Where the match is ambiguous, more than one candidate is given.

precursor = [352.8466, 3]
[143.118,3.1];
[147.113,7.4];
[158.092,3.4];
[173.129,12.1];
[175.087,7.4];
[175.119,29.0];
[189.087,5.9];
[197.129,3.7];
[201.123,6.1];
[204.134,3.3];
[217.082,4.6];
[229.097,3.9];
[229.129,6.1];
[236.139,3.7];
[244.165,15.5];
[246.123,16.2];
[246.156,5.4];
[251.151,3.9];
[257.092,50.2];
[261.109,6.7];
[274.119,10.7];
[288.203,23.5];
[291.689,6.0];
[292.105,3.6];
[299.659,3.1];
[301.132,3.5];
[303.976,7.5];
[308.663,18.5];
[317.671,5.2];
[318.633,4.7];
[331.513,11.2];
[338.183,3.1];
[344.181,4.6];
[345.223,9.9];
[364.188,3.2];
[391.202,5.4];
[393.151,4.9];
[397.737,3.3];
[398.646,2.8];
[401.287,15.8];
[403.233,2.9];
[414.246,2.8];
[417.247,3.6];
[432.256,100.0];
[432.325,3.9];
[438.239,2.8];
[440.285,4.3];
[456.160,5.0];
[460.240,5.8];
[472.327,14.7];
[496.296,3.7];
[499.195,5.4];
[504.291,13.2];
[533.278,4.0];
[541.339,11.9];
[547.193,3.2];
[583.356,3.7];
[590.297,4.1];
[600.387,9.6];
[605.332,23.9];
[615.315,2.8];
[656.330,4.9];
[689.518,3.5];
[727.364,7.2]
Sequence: LSEAC(cam)AHLR
Posterior probability: 0.90
Other possibilities: M(ox)DGHQALLR, probability 0.05
Bonds covered: 6 of 8; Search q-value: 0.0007; Species: Bos taurus; Observed mass: 1055.518 Da
Identified fragments (top candidate): 158.09 is y1-NH3, 173.13 is a2, 175.12 is y1, 201.12 is b2, 288.20 is y2, 364.19 is y6++, 496.30 is y4, 656.33 is y5, 727.36 is y6

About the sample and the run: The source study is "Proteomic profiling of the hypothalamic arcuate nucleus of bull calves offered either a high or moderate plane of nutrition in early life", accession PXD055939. The sample originates from Bos taurus. Sample details: material: hypothalamic arcuate nucleus. The proteins had been digested by trypsin. Fragmentation by HCD; spectra measured on Q Exactive HF.